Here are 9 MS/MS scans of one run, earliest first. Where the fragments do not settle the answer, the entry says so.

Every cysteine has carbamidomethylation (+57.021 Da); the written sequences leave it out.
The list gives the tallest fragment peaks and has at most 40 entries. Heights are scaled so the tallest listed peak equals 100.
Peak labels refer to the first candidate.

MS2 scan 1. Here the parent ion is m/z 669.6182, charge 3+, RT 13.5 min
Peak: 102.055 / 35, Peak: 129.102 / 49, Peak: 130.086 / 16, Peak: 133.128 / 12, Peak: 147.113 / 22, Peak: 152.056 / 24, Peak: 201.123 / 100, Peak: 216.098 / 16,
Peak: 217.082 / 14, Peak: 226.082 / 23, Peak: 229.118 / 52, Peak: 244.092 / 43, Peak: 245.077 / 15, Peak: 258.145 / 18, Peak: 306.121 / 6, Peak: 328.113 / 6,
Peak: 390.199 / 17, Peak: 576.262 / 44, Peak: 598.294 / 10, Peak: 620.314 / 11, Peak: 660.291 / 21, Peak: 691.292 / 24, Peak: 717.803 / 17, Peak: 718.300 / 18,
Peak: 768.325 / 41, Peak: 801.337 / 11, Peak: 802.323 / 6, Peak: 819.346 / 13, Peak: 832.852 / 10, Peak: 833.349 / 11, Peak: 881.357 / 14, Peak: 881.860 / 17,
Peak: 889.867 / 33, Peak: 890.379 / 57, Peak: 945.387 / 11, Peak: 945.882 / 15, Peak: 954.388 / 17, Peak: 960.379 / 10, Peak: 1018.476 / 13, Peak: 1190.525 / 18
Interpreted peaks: 102.055 -> E immonium; 129.102 -> y1-H2O; 130.086 -> y1-NH3; 147.113 -> y1; 201.123 -> a2; 216.098 -> int EN-CO; 217.082 -> int TD; 226.082 -> int EN-H2O; 229.118 -> b2; 244.092 -> int EN; 245.077 -> int DE; 258.145 -> y2-H2O; 390.199 -> y3; 576.262 -> y5; 660.291 -> y12 2+; 691.292 -> y6; 717.803 -> y13 2+; 718.300 -> y13 2+ 13C; 768.325 -> y14 2+; 801.337 -> y7-H2O; 802.323 -> y7-NH3; 819.346 -> y7; 832.852 -> y15 2+; 833.349 -> y15 2+ 13C; 881.357 -> y16-NH3 2+; 881.860 -> y16-NH3 2+ 13C; 889.867 -> y16 2+; 890.379 -> y8; 945.387 -> y17-H2O 2+; 945.882 -> y17-NH3 2+; 954.388 -> y17 2+; 1018.476 -> y9; 1190.525 -> y11
Putative peptide: VENETDEGDKAQDGENEK, 0.99
Cleavages seen: 14 of 17; Source protein: SWI/SNF complex subunit SMARCC1 (SMARCC1, Q92922); Residues: 797-814; Observed mass: 2005.833 Da

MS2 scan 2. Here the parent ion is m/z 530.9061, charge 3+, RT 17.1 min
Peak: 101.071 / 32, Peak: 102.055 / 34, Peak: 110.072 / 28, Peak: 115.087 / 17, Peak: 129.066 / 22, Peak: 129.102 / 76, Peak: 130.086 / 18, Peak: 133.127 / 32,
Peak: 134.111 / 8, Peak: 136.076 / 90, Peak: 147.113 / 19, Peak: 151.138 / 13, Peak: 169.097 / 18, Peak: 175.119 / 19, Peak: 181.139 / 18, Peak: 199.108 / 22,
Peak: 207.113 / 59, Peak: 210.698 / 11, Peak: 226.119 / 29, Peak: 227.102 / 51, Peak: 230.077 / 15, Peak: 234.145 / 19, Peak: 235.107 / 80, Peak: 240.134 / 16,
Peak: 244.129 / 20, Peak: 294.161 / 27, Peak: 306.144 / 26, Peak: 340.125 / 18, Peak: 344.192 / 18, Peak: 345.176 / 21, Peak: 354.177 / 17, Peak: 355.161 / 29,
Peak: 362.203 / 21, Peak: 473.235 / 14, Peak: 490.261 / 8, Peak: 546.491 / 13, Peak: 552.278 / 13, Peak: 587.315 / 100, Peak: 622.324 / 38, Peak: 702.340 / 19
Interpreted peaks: 101.071 -> Q immonium; 102.055 -> E immonium; 129.102 -> y1-H2O; 130.086 -> y1-NH3; 136.076 -> Y immonium; 147.113 -> y1; 169.097 -> int AP; 199.108 -> int PE-CO; 207.113 -> a2; 226.119 -> int PQ; 227.102 -> int PE; 230.077 -> int ND; 234.145 -> y2; 235.107 -> b2; 240.134 -> int AAP; 294.161 -> y5 2+; 306.144 -> b3; 344.192 -> y3-H2O; 345.176 -> y3-NH3; 354.177 -> int PQQ; 362.203 -> y3; 473.235 -> y4-NH3; 490.261 -> y4; 587.315 -> y5; 702.340 -> y6
Putative peptide: YAAPEQ(deam)NNDPQQSK, 0.35; YAAPEQN(deam)NDPQQSK, 0.35; YAAPEQNN(deam)DPQQSK, 0.30
The doubt is over which residue is modified.
Source protein: WD repeat-containing protein 36 (WDR36, Q8NI36); Residues: 745-758; Observed mass: 1589.696 Da

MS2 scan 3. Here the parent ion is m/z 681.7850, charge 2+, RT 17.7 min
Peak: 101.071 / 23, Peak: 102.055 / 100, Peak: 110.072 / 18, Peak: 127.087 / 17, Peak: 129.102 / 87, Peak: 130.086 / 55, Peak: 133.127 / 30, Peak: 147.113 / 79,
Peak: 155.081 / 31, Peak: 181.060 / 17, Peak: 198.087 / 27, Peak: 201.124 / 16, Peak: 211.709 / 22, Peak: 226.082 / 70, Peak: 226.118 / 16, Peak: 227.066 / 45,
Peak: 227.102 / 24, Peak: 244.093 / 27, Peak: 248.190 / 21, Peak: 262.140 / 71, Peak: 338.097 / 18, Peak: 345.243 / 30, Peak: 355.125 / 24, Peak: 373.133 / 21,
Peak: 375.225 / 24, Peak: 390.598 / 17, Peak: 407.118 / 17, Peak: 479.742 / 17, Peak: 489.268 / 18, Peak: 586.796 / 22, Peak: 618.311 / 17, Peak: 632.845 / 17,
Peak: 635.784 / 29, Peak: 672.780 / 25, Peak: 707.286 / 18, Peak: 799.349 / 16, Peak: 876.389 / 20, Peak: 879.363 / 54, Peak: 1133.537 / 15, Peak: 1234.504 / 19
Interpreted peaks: 101.071 -> a1; 102.055 -> E immonium; 129.102 -> y1-H2O; 130.086 -> y1-NH3; 147.113 -> y1; 226.082 -> b2-H2O; 227.066 -> b2-NH3; 244.093 -> b2; 262.140 -> y2; 355.125 -> b3-H2O; 373.133 -> b3; 375.225 -> y3; 489.268 -> y4; 618.311 -> y5; 672.780 -> precursor-H2O 2+; 876.389 -> y7; 1234.504 -> y10
Putative peptide: QN(deam)ENEEENLDK, 0.85; Q(deam)NENEEENLDK, 0.10
The doubt is over which residue is modified.
Cleavages seen: 9 of 10; Source protein: ATP-dependent RNA helicase DDX24 (DDX24, Q9GZR7); Residues: 353-363; Observed mass: 1361.555 Da

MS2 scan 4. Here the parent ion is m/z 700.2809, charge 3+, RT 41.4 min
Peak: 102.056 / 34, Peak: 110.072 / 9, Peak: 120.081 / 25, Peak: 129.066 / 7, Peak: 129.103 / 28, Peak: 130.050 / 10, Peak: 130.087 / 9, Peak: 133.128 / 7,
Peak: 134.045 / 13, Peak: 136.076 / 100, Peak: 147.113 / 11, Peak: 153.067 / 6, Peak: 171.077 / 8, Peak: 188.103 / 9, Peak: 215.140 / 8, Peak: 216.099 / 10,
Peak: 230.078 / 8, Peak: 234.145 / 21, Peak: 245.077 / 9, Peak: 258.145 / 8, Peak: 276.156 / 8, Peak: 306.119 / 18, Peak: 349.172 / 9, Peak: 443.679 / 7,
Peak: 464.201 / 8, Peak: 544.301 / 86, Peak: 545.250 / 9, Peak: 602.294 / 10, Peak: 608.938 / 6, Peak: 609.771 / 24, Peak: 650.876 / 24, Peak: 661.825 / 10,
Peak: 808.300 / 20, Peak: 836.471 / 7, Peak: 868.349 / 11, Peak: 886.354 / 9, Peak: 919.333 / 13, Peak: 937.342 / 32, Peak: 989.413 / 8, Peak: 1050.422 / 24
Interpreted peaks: 102.056 -> E immonium; 129.103 -> y1-H2O; 130.087 -> y1-NH3; 136.076 -> Y immonium; 147.113 -> y1; 230.078 -> int GDG; 234.145 -> y2; 349.172 -> y3; 464.201 -> y4; 808.300 -> y7; 868.349 -> b10-H2O; 886.354 -> b10; 919.333 -> y8-H2O; 937.342 -> y8; 1050.422 -> y9
Putative peptide: SPDGDGVGNSYIEDNDDDSK, 0.90
Cleavages seen: 8 of 19; Source protein: F-box only protein 9 (FBXO9, Q9UK97); Residues: 136-155; Observed mass: 2097.821 Da

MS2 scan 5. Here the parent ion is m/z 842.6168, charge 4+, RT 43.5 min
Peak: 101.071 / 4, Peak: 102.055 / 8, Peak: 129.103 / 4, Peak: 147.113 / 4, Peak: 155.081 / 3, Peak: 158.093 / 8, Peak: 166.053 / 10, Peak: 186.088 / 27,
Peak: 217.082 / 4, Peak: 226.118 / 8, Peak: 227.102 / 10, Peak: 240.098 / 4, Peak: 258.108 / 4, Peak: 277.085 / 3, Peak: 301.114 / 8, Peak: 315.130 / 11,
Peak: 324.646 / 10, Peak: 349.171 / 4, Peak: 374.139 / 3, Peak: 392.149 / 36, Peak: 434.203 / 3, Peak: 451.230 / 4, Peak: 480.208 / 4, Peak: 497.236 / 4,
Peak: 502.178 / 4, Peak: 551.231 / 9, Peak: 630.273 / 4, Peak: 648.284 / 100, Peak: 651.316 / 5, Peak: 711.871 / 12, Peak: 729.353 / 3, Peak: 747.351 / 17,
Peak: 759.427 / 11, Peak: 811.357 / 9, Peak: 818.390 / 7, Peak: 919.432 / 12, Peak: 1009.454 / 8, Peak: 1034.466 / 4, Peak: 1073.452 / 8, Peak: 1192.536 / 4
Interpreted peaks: 101.071 -> Q immonium; 102.055 -> E immonium; 129.103 -> y1-H2O; 147.113 -> y1; 155.081 -> int GP; 158.093 -> a2; 186.088 -> b2; 217.082 -> int TD; 226.118 -> int PQ; 240.098 -> int EQ-H2O; 258.108 -> int EQ; 301.114 -> int QN(deam)G; 315.130 -> b3; 324.646 -> y6 2+; 349.171 -> y3; 451.230 -> int PGPQA; 497.236 -> int PVDGQ; 502.178 -> int PSDSD; 551.231 -> y5; 630.273 -> y6-H2O; 648.284 -> y6; 747.351 -> y7; 811.357 -> b8; 818.390 -> y8; 919.432 -> y9; 1034.466 -> y10; 1192.536 -> y12
Putative peptide: NAEQN(deam)GPVDGQGDNPGPQAAEQGTDTAVPSDSDK, 0.75; NAEQ(deam)NGPVDGQGDNPGPQAAEQGTDTAVPSDSDK, 0.10; something unlisted, 0.15
The doubt is over which residue is modified.
Source protein: Heat shock 70 kDa protein 4 (HSPA4, P34932); Residues: 799-832; Observed mass: 3366.438 Da

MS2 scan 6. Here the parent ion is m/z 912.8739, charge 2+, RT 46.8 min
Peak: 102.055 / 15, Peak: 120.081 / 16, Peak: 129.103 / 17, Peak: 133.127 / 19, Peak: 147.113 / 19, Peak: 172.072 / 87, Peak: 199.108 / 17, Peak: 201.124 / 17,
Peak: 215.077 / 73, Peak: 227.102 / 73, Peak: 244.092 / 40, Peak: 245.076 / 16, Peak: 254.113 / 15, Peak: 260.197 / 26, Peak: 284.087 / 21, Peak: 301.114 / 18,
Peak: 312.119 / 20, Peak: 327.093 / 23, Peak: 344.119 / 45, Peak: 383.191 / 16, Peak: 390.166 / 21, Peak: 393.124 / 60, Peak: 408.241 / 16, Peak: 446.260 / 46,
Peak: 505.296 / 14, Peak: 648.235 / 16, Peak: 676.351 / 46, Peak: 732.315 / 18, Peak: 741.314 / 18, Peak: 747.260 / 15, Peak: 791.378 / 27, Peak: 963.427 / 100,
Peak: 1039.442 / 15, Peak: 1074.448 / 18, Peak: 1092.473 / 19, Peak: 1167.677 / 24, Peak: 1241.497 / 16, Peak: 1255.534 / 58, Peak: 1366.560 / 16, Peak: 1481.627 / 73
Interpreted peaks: 102.055 -> E immonium; 129.103 -> y1-H2O; 147.113 -> y1; 199.108 -> int EP-CO; 215.077 -> b2; 227.102 -> int EP; 244.092 -> int NE; 260.197 -> y2; 327.093 -> b3-NH3; 344.119 -> b3; 390.166 -> int PEY; 446.260 -> y4; 676.351 -> y6; 732.315 -> y13-H2O 2+; 741.314 -> y13 2+; 791.378 -> y7; 963.427 -> y9; 1092.473 -> y10; 1255.534 -> y11; 1366.560 -> y12-H2O; 1481.627 -> y13
Putative peptide: (carb)-GNEPEYEGDDTEGELK, 0.99
Cleavages seen: 10 of 15; Source protein: Mitogen-activated protein kinase kinase kinase 4 (MAP3K4, Q9Y6R4); Residues: 437-452; Observed mass: 1823.733 Da

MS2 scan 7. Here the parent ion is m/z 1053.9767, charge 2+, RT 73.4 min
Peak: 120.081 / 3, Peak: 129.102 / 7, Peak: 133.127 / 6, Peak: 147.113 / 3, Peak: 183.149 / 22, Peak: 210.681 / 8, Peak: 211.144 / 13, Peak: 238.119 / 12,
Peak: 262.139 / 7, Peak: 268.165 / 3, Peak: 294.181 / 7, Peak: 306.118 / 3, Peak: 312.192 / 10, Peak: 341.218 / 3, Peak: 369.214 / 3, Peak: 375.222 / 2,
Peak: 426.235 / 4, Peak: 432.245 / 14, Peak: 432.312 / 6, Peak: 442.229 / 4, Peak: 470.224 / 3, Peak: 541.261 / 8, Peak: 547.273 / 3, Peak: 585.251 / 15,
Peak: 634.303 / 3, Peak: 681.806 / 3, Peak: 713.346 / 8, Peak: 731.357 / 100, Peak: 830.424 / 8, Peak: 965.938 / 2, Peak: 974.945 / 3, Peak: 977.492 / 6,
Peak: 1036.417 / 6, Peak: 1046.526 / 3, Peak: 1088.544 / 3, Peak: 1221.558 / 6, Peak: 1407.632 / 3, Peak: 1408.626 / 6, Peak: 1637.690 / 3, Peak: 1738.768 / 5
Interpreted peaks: 120.081 -> F immonium; 129.102 -> y1-H2O; 147.113 -> y1; 183.149 -> int PI-CO; 211.144 -> int PI; 238.119 -> b3-H2O; 262.139 -> y2; 294.181 -> int PIT-H2O; 312.192 -> int PIT; 341.218 -> a4; 369.214 -> b4; 375.222 -> y3; 432.245 -> y4; 470.224 -> int PSDGL; 547.273 -> y5; 585.251 -> int PSDGLD; 634.303 -> y6; 713.346 -> y7-H2O; 731.357 -> y7; 830.424 -> y8; 965.938 -> y18-H2O 2+; 974.945 -> y18 2+; 977.492 -> y9; 1221.558 -> y11; 1407.632 -> y13; 1637.690 -> y15
Putative peptide: ASPITN(deam)DGEDEFVPSDGLDK, 0.90; ASPITNDGEDEFVPSDGLDK isolated at M+1, 0.10
Either deamidation, or the instrument picked a heavier isotope.
Cleavages seen: 14 of 19; Source protein: DNA topoisomerase 2-beta (TOP2B, Q02880); Residues: 1399-1418; Observed mass: 2105.939 Da

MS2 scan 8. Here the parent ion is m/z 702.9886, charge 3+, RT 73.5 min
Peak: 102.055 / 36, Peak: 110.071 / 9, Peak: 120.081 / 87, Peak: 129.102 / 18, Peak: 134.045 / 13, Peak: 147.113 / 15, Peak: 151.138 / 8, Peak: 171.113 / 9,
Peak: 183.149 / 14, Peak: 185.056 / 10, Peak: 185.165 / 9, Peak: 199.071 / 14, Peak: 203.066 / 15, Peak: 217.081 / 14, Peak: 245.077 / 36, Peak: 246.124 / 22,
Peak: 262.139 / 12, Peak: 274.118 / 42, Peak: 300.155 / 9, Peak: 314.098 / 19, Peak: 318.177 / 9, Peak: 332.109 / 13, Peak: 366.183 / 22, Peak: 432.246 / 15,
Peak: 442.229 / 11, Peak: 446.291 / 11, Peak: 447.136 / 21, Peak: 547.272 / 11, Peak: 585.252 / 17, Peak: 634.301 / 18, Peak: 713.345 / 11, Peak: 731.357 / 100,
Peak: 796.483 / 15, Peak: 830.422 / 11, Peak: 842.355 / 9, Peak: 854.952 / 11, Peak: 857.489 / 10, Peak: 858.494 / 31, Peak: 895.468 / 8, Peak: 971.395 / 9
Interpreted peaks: 102.055 -> E immonium; 120.081 -> F immonium; 129.102 -> y1-H2O; 147.113 -> y1; 262.139 -> y2; 366.183 -> y7 2+; 432.246 -> y4; 547.272 -> y5; 585.252 -> int PSDGLD; 634.301 -> y6; 713.345 -> y7-H2O; 731.357 -> y7; 830.422 -> y8
Putative peptide: ASPITNDGEDEFVPSDGLDK isolated at M+1, 0.90
Cleavages seen: 7 of 19; Source protein: DNA topoisomerase 2-beta (TOP2B, Q02880); Residues: 1399-1418; Observed mass: 2105.944 Da (M+1 peak)

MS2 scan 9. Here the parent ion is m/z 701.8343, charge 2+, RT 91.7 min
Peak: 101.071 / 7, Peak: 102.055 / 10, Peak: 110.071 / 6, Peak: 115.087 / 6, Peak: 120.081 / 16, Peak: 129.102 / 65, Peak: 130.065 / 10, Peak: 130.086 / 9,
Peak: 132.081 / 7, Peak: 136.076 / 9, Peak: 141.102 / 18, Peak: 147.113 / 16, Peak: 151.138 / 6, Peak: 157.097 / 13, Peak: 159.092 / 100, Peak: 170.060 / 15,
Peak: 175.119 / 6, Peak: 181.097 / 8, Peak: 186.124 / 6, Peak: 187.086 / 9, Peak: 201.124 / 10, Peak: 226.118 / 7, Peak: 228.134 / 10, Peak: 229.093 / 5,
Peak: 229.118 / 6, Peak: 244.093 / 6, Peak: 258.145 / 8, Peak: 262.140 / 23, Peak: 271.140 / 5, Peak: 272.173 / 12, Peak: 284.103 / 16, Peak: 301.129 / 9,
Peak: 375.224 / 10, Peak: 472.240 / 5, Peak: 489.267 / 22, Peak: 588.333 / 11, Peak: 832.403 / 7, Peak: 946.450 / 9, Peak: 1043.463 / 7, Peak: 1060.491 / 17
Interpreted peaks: 102.055 -> E immonium; 129.102 -> a1; 130.086 -> y1-NH3; 147.113 -> y1; 157.097 -> b1; 159.092 -> W immonium; 201.124 -> int LD-CO; 228.134 -> int NL; 229.093 -> int NN; 229.118 -> int LD; 244.093 -> int NE; 262.140 -> y2; 301.129 -> int WN; 375.224 -> y3; 472.240 -> y4-NH3; 489.267 -> y4; 588.333 -> y5; 832.403 -> y7; 946.450 -> y8; 1043.463 -> y9-NH3; 1060.491 -> y9
Putative peptide: (carb)-IWNNEDVNLDK, 0.99
Cleavages seen: 9 of 10; Source protein: Nucleolar protein 11 (NOL11, Q9H8H0); Residues: 89-99; Observed mass: 1401.654 Da

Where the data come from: The sample analysed here came from Homo sapiens. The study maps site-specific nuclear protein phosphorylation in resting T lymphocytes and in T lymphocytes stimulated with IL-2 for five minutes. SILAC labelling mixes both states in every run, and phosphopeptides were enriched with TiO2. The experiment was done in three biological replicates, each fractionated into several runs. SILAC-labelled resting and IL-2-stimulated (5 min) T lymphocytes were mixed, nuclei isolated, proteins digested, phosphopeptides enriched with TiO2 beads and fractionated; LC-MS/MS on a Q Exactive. Conditions of this sample: material: T lymphocyte nuclei; extract: TiO2 phosphopeptide enrichment; silac mix: resting vs IL-2 stimulated 5 min. Proteins were cut into peptides with trypsin. The fragmentation method was HCD.